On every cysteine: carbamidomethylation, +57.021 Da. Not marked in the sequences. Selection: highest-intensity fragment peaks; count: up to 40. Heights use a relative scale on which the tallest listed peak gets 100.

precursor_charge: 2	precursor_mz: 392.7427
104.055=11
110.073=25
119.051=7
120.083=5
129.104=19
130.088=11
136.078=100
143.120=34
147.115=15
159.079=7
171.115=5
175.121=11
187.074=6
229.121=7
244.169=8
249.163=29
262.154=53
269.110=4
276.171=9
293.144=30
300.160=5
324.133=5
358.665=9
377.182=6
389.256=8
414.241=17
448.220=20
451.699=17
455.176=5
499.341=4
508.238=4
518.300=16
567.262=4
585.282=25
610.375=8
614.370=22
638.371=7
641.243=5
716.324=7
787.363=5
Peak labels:
mz,ion
147.115,y1
499.341,y4
614.370,y5
171.115,b2
638.371,b6
129.104,y1-H2O
130.088,y1-NH3
143.120,a2
610.375,a6
Best candidate: GIDRPVK, 0.25; or GLDPVRK, 0.10
Neutral mass: 783.471 Da

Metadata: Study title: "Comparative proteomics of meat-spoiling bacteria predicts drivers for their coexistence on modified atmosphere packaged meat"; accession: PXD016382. Enzyme: trypsin. Instrument: Q Exactive HF-X, HCD.